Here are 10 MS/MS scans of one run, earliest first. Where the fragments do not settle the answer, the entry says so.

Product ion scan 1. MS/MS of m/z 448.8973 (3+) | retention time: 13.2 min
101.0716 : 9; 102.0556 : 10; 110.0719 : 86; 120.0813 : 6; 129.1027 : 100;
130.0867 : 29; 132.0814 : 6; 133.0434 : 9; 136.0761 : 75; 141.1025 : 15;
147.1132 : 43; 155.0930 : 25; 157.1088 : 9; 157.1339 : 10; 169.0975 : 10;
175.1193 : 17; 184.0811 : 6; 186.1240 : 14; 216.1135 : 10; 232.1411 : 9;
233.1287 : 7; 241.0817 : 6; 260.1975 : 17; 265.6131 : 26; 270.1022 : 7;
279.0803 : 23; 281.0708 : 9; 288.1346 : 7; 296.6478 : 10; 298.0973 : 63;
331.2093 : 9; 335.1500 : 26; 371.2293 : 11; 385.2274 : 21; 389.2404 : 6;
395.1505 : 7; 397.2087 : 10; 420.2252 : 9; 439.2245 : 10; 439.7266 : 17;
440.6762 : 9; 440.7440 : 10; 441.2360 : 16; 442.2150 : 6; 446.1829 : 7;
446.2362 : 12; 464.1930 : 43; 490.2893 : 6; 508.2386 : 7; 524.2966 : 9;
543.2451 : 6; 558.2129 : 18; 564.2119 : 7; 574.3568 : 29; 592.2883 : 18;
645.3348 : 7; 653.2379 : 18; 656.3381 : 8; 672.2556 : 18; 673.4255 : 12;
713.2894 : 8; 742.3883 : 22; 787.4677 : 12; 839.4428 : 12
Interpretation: HC(+57.02)PYNVK(+57.02)ELK
Estimated confidence: 0.75
Peaks accounted for:
101.0716 : 9 ?; 102.0556 : 10 imm(E); 110.0719 : 86 imm(H); 120.0813 : 6 ?; 129.1027 : 100 y(1)-H2O;
130.0867 : 29 y(1)-NH3; 132.0814 : 6 ?; 133.0434 : 9 imm(C(cam)); 136.0761 : 75 imm(Y); 141.1025 : 15 ?;
147.1132 : 43 y(1); 155.0930 : 25 ?; 157.1088 : 9 ?; 157.1339 : 10 ?; 169.0975 : 10 ?;
175.1193 : 17 ?; 184.0811 : 6 ?; 186.1240 : 14 ?; 216.1135 : 10 ?; 232.1411 : 9 ?;
233.1287 : 7 ?; 241.0817 : 6 ?; 260.1975 : 17 y(2); 265.6131 : 26 ?; 270.1022 : 7 a(2);
279.0803 : 23 ?; 281.0708 : 9 ?; 288.1346 : 7 ?; 296.6478 : 10 ?; 298.0973 : 63 b(2);
331.2093 : 9 ?; 335.1500 : 26 ?; 371.2293 : 11 y(3)-H2O; 385.2274 : 21 ?; 389.2404 : 6 y(3);
395.1505 : 7 b(3); 397.2087 : 10 ?; 420.2252 : 9 ?; 439.2245 : 10 ?; 439.7266 : 17 ?;
440.6762 : 9 ?; 440.7440 : 10 ?; 441.2360 : 16 ?; 442.2150 : 6 ?; 446.1829 : 7 ?;
446.2362 : 12 ?; 464.1930 : 43 ?; 490.2893 : 6 ?; 508.2386 : 7 ?; 524.2966 : 9 y(8)++;
543.2451 : 6 b(8)++; 558.2129 : 18 b(4); 564.2119 : 7 ?; 574.3568 : 29 y(4); 592.2883 : 18 ?;
645.3348 : 7 ?; 653.2379 : 18 ?; 656.3381 : 8 ?; 672.2556 : 18 b(5); 673.4255 : 12 y(5);
713.2894 : 8 ?; 742.3883 : 22 ?; 787.4677 : 12 y(6); 839.4428 : 12 ?

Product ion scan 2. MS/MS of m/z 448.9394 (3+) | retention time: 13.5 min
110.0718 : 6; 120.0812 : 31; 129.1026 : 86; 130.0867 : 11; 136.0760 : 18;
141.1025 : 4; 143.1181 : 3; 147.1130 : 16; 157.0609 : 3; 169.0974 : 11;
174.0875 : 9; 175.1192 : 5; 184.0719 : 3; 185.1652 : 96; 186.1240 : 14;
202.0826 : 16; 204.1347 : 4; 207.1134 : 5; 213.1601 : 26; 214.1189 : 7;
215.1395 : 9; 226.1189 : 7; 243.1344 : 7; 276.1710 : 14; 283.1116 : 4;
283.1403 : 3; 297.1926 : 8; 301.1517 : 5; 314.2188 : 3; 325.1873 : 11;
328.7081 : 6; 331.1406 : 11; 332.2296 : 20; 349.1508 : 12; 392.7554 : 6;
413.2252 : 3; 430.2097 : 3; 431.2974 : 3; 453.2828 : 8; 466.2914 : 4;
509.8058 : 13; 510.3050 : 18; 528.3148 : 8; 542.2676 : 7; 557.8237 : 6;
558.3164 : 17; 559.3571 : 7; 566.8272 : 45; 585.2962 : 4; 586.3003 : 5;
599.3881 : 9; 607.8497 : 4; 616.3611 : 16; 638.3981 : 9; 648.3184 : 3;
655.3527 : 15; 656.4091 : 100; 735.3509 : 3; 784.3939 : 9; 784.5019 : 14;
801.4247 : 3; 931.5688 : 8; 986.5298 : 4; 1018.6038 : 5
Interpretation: IVNSFKPGAVK(+57.02)K
Estimated confidence: 0.75
Peaks accounted for:
110.0718 : 6 ?; 120.0812 : 31 imm(F); 129.1026 : 86 y(1)-H2O; 130.0867 : 11 y(1)-NH3; 136.0760 : 18 ?;
141.1025 : 4 ?; 143.1181 : 3 ?; 147.1130 : 16 y(1); 157.0609 : 3 ?; 169.0974 : 11 ?;
174.0875 : 9 internal NS-CO; 175.1192 : 5 ?; 184.0719 : 3 internal NS-H2O; 185.1652 : 96 a(2); 186.1240 : 14 internal VN-CO;
202.0826 : 16 internal NS; 204.1347 : 4 ?; 207.1134 : 5 ?; 213.1601 : 26 b(2); 214.1189 : 7 internal VN;
215.1395 : 9 ?; 226.1189 : 7 internal PGA; 243.1344 : 7 ?; 276.1710 : 14 internal FK; 283.1116 : 4 ?;
283.1403 : 3 internal VNS-H2O; 297.1926 : 8 ?; 301.1517 : 5 internal VNS; 314.2188 : 3 y(2)-H2O; 325.1873 : 11 internal PGAV;
328.7081 : 6 y(6)++; 331.1406 : 11 internal NSF-H2O; 332.2296 : 20 y(2); 349.1508 : 12 internal NSF; 392.7554 : 6 y(7)++;
413.2252 : 3 ?; 430.2097 : 3 ?; 431.2974 : 3 y(3); 453.2828 : 8 ?; 466.2914 : 4 y(8)++;
509.8058 : 13 y(9)++; 510.3050 : 18 internal PGAVK(+57.02); 528.3148 : 8 ?; 542.2676 : 7 ?; 557.8237 : 6 y(10)-H2O++;
558.3164 : 17 y(10)-NH3++; 559.3571 : 7 y(5); 566.8272 : 45 y(10)++; 585.2962 : 4 ?; 586.3003 : 5 ?;
599.3881 : 9 ?; 607.8497 : 4 y(11)-NH3++; 616.3611 : 16 y(11)++; 638.3981 : 9 ?; 648.3184 : 3 ?;
655.3527 : 15 ?; 656.4091 : 100 y(6); 735.3509 : 3 ?; 784.3939 : 9 ?; 784.5019 : 14 y(7);
801.4247 : 3 ?; 931.5688 : 8 y(8); 986.5298 : 4 ?; 1018.6038 : 5 y(9)

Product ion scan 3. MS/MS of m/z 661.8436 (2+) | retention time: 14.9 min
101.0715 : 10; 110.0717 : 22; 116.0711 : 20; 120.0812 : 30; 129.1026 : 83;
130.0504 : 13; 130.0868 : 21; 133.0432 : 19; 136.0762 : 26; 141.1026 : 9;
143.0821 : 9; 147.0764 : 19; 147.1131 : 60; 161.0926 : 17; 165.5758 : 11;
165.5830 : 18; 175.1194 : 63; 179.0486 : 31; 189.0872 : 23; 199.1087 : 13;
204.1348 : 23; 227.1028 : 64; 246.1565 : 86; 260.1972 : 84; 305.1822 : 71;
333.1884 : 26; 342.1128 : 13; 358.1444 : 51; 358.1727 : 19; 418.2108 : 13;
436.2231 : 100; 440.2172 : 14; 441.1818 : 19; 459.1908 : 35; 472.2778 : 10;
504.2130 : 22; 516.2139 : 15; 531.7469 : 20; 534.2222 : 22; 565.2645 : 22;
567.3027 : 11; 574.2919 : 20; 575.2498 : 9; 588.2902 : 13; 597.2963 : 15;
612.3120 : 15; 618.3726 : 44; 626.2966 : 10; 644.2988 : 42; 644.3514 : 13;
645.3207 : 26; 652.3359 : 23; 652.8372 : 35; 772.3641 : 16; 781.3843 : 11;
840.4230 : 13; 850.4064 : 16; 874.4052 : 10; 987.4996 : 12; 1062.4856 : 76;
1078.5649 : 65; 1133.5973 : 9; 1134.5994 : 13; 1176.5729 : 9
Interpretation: STFDDRKPDIK selected as M+1
Estimated confidence: 0.55
Peaks accounted for:
101.0715 : 10 ?; 110.0717 : 22 ?; 116.0711 : 20 ?; 120.0812 : 30 imm(F); 129.1026 : 83 y(1)-H2O;
130.0504 : 13 ?; 130.0868 : 21 y(1)-NH3; 133.0432 : 19 ?; 136.0762 : 26 ?; 141.1026 : 9 ?;
143.0821 : 9 ?; 147.0764 : 19 ?; 147.1131 : 60 y(1); 161.0926 : 17 a(2); 165.5758 : 11 ?;
165.5830 : 18 ?; 175.1194 : 63 ?; 179.0486 : 31 ?; 189.0872 : 23 b(2); 199.1087 : 13 ?;
204.1348 : 23 ?; 227.1028 : 64 ?; 246.1565 : 86 ?; 260.1972 : 84 y(2); 305.1822 : 71 ?;
333.1884 : 26 ?; 342.1128 : 13 ?; 358.1444 : 51 ?; 358.1727 : 19 ?; 418.2108 : 13 ?;
436.2231 : 100 ?; 440.2172 : 14 ?; 441.1818 : 19 ?; 459.1908 : 35 ?; 472.2778 : 10 y(4);
504.2130 : 22 ?; 516.2139 : 15 ?; 531.7469 : 20 b(9)++; 534.2222 : 22 ?; 565.2645 : 22 ?;
567.3027 : 11 y(9)++; 574.2919 : 20 ?; 575.2498 : 9 ?; 588.2902 : 13 b(10)++; 597.2963 : 15 ?;
612.3120 : 15 ?; 618.3726 : 44 ?; 626.2966 : 10 ?; 644.2988 : 42 ?; 644.3514 : 13 ?;
645.3207 : 26 ?; 652.3359 : 23 precursor-H2O++; 652.8372 : 35 precursor-H2O++ 13C; 772.3641 : 16 ?; 781.3843 : 11 ?;
840.4230 : 13 ?; 850.4064 : 16 b(7); 874.4052 : 10 ?; 987.4996 : 12 ?; 1062.4856 : 76 b(9);
1078.5649 : 65 ?; 1133.5973 : 9 y(9); 1134.5994 : 13 y(9) 13C; 1176.5729 : 9 ?

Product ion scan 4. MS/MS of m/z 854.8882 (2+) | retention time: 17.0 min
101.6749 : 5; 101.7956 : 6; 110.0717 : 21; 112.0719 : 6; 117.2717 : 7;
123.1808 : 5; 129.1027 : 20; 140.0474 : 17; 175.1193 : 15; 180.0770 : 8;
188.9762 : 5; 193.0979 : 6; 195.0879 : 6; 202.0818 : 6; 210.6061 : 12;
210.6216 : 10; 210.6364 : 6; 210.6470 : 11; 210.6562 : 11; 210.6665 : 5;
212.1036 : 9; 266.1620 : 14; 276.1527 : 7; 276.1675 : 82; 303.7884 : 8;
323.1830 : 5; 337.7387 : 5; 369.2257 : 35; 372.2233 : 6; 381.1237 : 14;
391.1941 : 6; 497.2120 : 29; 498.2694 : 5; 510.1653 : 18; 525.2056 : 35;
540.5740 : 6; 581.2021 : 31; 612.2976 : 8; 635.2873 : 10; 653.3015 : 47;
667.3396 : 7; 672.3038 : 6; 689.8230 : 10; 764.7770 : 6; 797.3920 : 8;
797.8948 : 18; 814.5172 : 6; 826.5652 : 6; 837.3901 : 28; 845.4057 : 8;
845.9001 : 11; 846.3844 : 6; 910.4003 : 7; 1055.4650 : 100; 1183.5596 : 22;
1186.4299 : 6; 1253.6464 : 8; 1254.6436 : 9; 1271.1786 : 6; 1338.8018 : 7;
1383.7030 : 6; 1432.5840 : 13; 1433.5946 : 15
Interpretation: SNEGHKPC(+57.02)MYLDTR selected as M+1
Estimated confidence: 0.99
Residues the ladder does not order: S1-N2, E3-H5, P7-M9, Y10-L11
Peaks accounted for:
101.6749 : 5 ?; 101.7956 : 6 ?; 110.0717 : 21 imm(H); 112.0719 : 6 ?; 117.2717 : 7 ?;
123.1808 : 5 ?; 129.1027 : 20 ?; 140.0474 : 17 ?; 175.1193 : 15 y(1); 180.0770 : 8 ?;
188.9762 : 5 ?; 193.0979 : 6 ?; 195.0879 : 6 internal GH; 202.0818 : 6 b(2); 210.6061 : 12 ?;
210.6216 : 10 ?; 210.6364 : 6 ?; 210.6470 : 11 ?; 210.6562 : 11 ?; 210.6665 : 5 ?;
212.1036 : 9 ?; 266.1620 : 14 internal HK; 276.1527 : 7 ?; 276.1675 : 82 y(2); 303.7884 : 8 ?;
323.1830 : 5 internal GHK; 337.7387 : 5 ?; 369.2257 : 35 ?; 372.2233 : 6 ?; 381.1237 : 14 ?;
391.1941 : 6 y(3); 497.2120 : 29 a(5); 498.2694 : 5 ?; 510.1653 : 18 ?; 525.2056 : 35 b(5);
540.5740 : 6 ?; 581.2021 : 31 ?; 612.2976 : 8 ?; 635.2873 : 10 b(6)-H2O; 653.3015 : 47 b(6);
667.3396 : 7 y(5); 672.3038 : 6 ?; 689.8230 : 10 ?; 764.7770 : 6 ?; 797.3920 : 8 ?;
797.8948 : 18 ?; 814.5172 : 6 ?; 826.5652 : 6 ?; 837.3901 : 28 ?; 845.4057 : 8 ?;
845.9001 : 11 ?; 846.3844 : 6 ?; 910.4003 : 7 ?; 1055.4650 : 100 y(8); 1183.5596 : 22 y(9);
1186.4299 : 6 ?; 1253.6464 : 8 ?; 1254.6436 : 9 ?; 1271.1786 : 6 ?; 1338.8018 : 7 ?;
1383.7030 : 6 ?; 1432.5840 : 13 ?; 1433.5946 : 15 ?

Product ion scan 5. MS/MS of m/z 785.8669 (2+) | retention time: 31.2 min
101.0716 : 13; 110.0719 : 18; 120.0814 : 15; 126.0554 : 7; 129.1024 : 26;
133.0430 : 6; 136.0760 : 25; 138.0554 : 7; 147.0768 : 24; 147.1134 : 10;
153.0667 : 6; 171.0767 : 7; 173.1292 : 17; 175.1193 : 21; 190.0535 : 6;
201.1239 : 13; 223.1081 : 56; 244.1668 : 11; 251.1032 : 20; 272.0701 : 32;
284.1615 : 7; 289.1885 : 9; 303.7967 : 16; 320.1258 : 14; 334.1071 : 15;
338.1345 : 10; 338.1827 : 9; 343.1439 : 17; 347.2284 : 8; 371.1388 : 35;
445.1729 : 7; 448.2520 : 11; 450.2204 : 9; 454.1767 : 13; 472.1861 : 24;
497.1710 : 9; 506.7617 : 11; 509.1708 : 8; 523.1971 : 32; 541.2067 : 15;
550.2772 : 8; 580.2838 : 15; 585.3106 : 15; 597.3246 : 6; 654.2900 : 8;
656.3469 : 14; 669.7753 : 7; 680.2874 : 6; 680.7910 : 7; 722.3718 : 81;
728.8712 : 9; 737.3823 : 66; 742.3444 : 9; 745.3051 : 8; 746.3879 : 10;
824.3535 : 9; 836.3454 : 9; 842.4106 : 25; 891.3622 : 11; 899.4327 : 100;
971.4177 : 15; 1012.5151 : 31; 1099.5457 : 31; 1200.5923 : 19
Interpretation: C(+57.02)Q(-17.03)VTSLGGEAHTTAR
Estimated confidence: 0.75
Peaks accounted for:
101.0716 : 13 ?; 110.0719 : 18 imm(H); 120.0814 : 15 ?; 126.0554 : 7 ?; 129.1024 : 26 ?;
133.0430 : 6 a(1); 136.0760 : 25 ?; 138.0554 : 7 ?; 147.0768 : 24 ?; 147.1134 : 10 ?;
153.0667 : 6 ?; 171.0767 : 7 ?; 173.1292 : 17 internal VT-CO; 175.1193 : 21 y(1); 190.0535 : 6 ?;
201.1239 : 13 internal VT; 223.1081 : 56 ?; 244.1668 : 11 ?; 251.1032 : 20 ?; 272.0701 : 32 b(2);
284.1615 : 7 ?; 289.1885 : 9 ?; 303.7967 : 16 ?; 320.1258 : 14 ?; 334.1071 : 15 ?;
338.1345 : 10 ?; 338.1827 : 9 ?; 343.1439 : 17 a(3); 347.2284 : 8 ?; 371.1388 : 35 b(3);
445.1729 : 7 ?; 448.2520 : 11 y(4); 450.2204 : 9 y(9)++; 454.1767 : 13 b(4)-H2O; 472.1861 : 24 b(4);
497.1710 : 9 ?; 506.7617 : 11 y(10)++; 509.1708 : 8 ?; 523.1971 : 32 ?; 541.2067 : 15 b(5)-H2O;
550.2772 : 8 y(11)++; 580.2838 : 15 ?; 585.3106 : 15 y(5); 597.3246 : 6 ?; 654.2900 : 8 b(6)-H2O;
656.3469 : 14 y(6); 669.7753 : 7 ?; 680.2874 : 6 ?; 680.7910 : 7 ?; 722.3718 : 81 ?;
728.8712 : 9 ?; 737.3823 : 66 ?; 742.3444 : 9 ?; 745.3051 : 8 ?; 746.3879 : 10 ?;
824.3535 : 9 ?; 836.3454 : 9 ?; 842.4106 : 25 y(8); 891.3622 : 11 ?; 899.4327 : 100 y(9);
971.4177 : 15 ?; 1012.5151 : 31 y(10); 1099.5457 : 31 y(11); 1200.5923 : 19 y(12)

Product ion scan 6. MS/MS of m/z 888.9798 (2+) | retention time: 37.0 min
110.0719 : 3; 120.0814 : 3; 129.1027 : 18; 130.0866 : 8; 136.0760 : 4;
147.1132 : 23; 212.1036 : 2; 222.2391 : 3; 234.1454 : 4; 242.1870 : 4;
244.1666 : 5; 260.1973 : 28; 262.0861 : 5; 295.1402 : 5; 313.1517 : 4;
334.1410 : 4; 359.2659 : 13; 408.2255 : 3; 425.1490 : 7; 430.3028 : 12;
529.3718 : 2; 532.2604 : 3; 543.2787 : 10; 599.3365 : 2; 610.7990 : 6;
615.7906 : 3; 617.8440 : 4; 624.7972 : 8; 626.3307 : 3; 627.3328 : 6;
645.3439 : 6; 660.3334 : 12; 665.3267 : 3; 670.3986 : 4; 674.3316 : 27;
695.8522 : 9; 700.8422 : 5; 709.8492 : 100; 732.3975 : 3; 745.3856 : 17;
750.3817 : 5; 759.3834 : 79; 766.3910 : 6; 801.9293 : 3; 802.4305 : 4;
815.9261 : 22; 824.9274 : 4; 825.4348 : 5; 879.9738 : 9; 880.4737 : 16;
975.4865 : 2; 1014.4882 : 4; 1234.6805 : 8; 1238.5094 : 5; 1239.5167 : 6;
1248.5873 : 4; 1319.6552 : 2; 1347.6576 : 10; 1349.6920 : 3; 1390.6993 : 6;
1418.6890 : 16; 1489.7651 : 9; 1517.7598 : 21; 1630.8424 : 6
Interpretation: no peptide assigned

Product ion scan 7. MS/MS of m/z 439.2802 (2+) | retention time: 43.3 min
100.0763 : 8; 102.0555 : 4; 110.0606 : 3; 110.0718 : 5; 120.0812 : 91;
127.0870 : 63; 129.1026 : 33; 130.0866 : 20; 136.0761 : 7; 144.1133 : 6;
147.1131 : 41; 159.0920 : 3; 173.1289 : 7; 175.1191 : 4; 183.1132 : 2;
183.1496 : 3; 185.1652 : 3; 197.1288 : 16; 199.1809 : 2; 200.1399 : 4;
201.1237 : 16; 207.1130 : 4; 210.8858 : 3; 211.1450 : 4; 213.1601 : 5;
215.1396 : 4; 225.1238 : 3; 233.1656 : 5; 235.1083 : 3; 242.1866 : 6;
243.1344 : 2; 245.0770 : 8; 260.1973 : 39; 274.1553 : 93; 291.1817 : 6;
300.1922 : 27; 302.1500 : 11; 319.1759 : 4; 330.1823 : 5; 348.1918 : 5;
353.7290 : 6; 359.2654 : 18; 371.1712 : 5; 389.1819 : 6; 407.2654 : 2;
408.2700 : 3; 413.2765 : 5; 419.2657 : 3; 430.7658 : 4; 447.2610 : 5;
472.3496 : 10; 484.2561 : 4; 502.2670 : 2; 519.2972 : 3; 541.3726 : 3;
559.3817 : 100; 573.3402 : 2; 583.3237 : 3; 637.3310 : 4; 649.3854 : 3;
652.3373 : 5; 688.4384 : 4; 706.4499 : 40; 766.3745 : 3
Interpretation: (+43.01)-KFSIVLK
Estimated confidence: 0.90
Residues the ladder does not order: none
Peaks accounted for:
100.0763 : 8 ?; 102.0555 : 4 ?; 110.0606 : 3 ?; 110.0718 : 5 ?; 120.0812 : 91 imm(F);
127.0870 : 63 ?; 129.1026 : 33 y(1)-H2O; 130.0866 : 20 y(1)-NH3; 136.0761 : 7 ?; 144.1133 : 6 a(1);
147.1131 : 41 y(1); 159.0920 : 3 ?; 173.1289 : 7 internal SI-CO; 175.1191 : 4 ?; 183.1132 : 2 internal SI-H2O;
183.1496 : 3 ?; 185.1652 : 3 internal IV-CO; 197.1288 : 16 ?; 199.1809 : 2 ?; 200.1399 : 4 ?;
201.1237 : 16 internal SI; 207.1130 : 4 internal FS-CO; 210.8858 : 3 ?; 211.1450 : 4 ?; 213.1601 : 5 internal IV;
215.1396 : 4 ?; 225.1238 : 3 ?; 233.1656 : 5 ?; 235.1083 : 3 internal FS; 242.1866 : 6 y(2)-H2O;
243.1344 : 2 ?; 245.0770 : 8 ?; 260.1973 : 39 y(2); 274.1553 : 93 ?; 291.1817 : 6 a(2);
300.1922 : 27 internal SIV; 302.1500 : 11 b(2)-NH3; 319.1759 : 4 b(2); 330.1823 : 5 internal FSI-H2O; 348.1918 : 5 internal FSI;
353.7290 : 6 y(6)++; 359.2654 : 18 y(3); 371.1712 : 5 ?; 389.1819 : 6 b(3)-NH3; 407.2654 : 2 ?;
408.2700 : 3 ?; 413.2765 : 5 internal SIVL; 419.2657 : 3 ?; 430.7658 : 4 precursor-NH3++; 447.2610 : 5 internal FSIV;
472.3496 : 10 y(4); 484.2561 : 4 ?; 502.2670 : 2 b(4)-NH3; 519.2972 : 3 b(4); 541.3726 : 3 y(5)-H2O;
559.3817 : 100 y(5); 573.3402 : 2 ?; 583.3237 : 3 ?; 637.3310 : 4 ?; 649.3854 : 3 ?;
652.3373 : 5 ?; 688.4384 : 4 y(6)-H2O; 706.4499 : 40 y(6); 766.3745 : 3 ?

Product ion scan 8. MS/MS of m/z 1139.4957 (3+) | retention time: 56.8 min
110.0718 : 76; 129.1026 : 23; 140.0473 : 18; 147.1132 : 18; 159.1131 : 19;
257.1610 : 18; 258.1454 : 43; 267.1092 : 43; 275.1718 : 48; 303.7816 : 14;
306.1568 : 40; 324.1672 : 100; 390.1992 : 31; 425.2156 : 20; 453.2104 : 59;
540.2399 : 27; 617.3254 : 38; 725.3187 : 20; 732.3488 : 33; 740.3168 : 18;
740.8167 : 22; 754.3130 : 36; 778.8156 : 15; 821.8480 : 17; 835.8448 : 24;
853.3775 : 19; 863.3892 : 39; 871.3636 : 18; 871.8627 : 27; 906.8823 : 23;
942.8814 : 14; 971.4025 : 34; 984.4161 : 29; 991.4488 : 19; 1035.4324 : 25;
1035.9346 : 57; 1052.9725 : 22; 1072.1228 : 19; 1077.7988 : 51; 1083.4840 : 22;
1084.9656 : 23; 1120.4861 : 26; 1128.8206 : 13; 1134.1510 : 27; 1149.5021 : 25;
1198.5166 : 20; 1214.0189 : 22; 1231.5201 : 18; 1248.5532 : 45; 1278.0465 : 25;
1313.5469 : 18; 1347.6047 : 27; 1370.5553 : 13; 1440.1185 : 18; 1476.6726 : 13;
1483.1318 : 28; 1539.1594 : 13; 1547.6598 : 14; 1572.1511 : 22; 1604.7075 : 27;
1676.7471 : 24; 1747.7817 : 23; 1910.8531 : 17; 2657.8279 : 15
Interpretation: no peptide assigned

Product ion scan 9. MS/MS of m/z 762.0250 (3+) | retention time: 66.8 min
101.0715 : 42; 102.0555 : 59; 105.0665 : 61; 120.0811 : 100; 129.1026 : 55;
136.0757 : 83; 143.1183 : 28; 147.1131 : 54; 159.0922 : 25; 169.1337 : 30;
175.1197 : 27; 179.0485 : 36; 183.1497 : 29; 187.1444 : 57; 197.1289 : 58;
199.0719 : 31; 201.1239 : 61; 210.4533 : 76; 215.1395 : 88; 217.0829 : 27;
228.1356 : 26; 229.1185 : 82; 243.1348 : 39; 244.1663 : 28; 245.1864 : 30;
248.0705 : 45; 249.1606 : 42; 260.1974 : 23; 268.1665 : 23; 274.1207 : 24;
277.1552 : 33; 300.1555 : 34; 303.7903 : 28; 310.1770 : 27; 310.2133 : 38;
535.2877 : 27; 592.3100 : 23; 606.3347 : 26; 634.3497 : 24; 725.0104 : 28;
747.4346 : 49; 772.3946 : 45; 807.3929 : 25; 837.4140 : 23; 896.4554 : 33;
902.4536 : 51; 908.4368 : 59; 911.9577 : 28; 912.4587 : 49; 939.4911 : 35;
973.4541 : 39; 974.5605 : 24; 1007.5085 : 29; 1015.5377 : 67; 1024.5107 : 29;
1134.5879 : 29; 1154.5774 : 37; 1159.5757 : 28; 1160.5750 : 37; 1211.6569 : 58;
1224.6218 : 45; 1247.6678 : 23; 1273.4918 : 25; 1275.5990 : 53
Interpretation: ESEDPLGYTHFVAEGEVTFR selected as M+1
Estimated confidence: 0.90
Residues the ladder does not order: E1-S2, E3-D4, P5-H10, E14-F19
Peaks accounted for:
101.0715 : 42 ?; 102.0555 : 59 a(1); 105.0665 : 61 ?; 120.0811 : 100 imm(F); 129.1026 : 55 ?;
136.0757 : 83 imm(Y); 143.1183 : 28 ?; 147.1131 : 54 ?; 159.0922 : 25 ?; 169.1337 : 30 ?;
175.1197 : 27 y(1); 179.0485 : 36 ?; 183.1497 : 29 ?; 187.1444 : 57 ?; 197.1289 : 58 ?;
199.0719 : 31 b(2)-H2O; 201.1239 : 61 ?; 210.4533 : 76 ?; 215.1395 : 88 ?; 217.0829 : 27 b(2);
228.1356 : 26 ?; 229.1185 : 82 ?; 243.1348 : 39 ?; 244.1663 : 28 ?; 245.1864 : 30 ?;
248.0705 : 45 ?; 249.1606 : 42 ?; 260.1974 : 23 ?; 268.1665 : 23 ?; 274.1207 : 24 ?;
277.1552 : 33 ?; 300.1555 : 34 ?; 303.7903 : 28 ?; 310.1770 : 27 ?; 310.2133 : 38 ?;
535.2877 : 27 ?; 592.3100 : 23 ?; 606.3347 : 26 ?; 634.3497 : 24 ?; 725.0104 : 28 ?;
747.4346 : 49 ?; 772.3946 : 45 ?; 807.3929 : 25 ?; 837.4140 : 23 y(7); 896.4554 : 33 ?;
902.4536 : 51 ?; 908.4368 : 59 y(8); 911.9577 : 28 y(16)++; 912.4587 : 49 y(16)++ 13C; 939.4911 : 35 ?;
973.4541 : 39 ?; 974.5605 : 24 ?; 1007.5085 : 29 y(9); 1015.5377 : 67 ?; 1024.5107 : 29 ?;
1134.5879 : 29 ?; 1154.5774 : 37 y(10); 1159.5757 : 28 ?; 1160.5750 : 37 ?; 1211.6569 : 58 ?;
1224.6218 : 45 ?; 1247.6678 : 23 ?; 1273.4918 : 25 ?; 1275.5990 : 53 ?

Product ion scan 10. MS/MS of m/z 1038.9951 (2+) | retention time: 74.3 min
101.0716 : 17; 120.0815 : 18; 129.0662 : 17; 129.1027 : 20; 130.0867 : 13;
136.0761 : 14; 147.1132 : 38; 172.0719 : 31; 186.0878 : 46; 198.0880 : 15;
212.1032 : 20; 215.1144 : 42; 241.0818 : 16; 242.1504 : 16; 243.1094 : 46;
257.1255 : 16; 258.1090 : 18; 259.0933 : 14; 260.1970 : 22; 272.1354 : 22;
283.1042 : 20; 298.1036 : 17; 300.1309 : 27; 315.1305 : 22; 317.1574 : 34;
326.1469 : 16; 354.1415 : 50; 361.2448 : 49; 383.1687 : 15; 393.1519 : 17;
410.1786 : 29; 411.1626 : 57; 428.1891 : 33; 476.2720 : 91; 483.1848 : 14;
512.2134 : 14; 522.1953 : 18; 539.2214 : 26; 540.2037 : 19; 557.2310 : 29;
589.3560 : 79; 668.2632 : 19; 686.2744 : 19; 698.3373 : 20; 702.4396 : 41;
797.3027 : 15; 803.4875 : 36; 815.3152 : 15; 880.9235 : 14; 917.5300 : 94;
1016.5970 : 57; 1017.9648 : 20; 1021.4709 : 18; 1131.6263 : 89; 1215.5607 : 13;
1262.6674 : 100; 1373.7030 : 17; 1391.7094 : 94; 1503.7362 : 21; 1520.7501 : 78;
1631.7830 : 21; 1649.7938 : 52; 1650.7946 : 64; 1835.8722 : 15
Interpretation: GGAAGQEDEMDVNTLLDTLK
Estimated confidence: 0.45
Close rivals: GGAAGQEEDMDVNTLLDTLK [0.25]
Peaks accounted for for the leading candidate:
101.0716 : 17 imm(Q); 120.0815 : 18 ?; 129.0662 : 17 internal GA; 129.1027 : 20 y(1)-H2O; 130.0867 : 13 y(1)-NH3;
136.0761 : 14 ?; 147.1132 : 38 y(1); 172.0719 : 31 ?; 186.0878 : 46 b(3); 198.0880 : 15 ?;
212.1032 : 20 ?; 215.1144 : 42 ?; 241.0818 : 16 ?; 242.1504 : 16 ?; 243.1094 : 46 ?;
257.1255 : 16 b(4); 258.1090 : 18 internal QE; 259.0933 : 14 ?; 260.1970 : 22 y(2); 272.1354 : 22 ?;
283.1042 : 20 ?; 298.1036 : 17 ?; 300.1309 : 27 ?; 315.1305 : 22 internal GQE; 317.1574 : 34 ?;
326.1469 : 16 ?; 354.1415 : 50 ?; 361.2448 : 49 y(3); 383.1687 : 15 ?; 393.1519 : 17 ?;
410.1786 : 29 ?; 411.1626 : 57 ?; 428.1891 : 33 ?; 476.2720 : 91 y(4); 483.1848 : 14 ?;
512.2134 : 14 ?; 522.1953 : 18 ?; 539.2214 : 26 ?; 540.2037 : 19 ?; 557.2310 : 29 ?;
589.3560 : 79 y(5); 668.2632 : 19 b(8)-H2O; 686.2744 : 19 b(8); 698.3373 : 20 ?; 702.4396 : 41 y(6);
797.3027 : 15 b(9)-H2O; 803.4875 : 36 y(7); 815.3152 : 15 b(9); 880.9235 : 14 ?; 917.5300 : 94 y(8);
1016.5970 : 57 y(9); 1017.9648 : 20 ?; 1021.4709 : 18 ?; 1131.6263 : 89 y(10); 1215.5607 : 13 ?;
1262.6674 : 100 y(11); 1373.7030 : 17 y(12)-H2O; 1391.7094 : 94 y(12); 1503.7362 : 21 ?; 1520.7501 : 78 ?;
1631.7830 : 21 ?; 1649.7938 : 52 ?; 1650.7946 : 64 ?; 1835.8722 : 15 ?

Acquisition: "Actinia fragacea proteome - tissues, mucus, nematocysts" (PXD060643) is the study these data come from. The sample is from Actinia fragacea. Recorded for this sample: extract: SDT buffer protein extract, trypsin digest. Protease used: trypsin. Spectra from Q Exactive HF, fragmentation method HCD.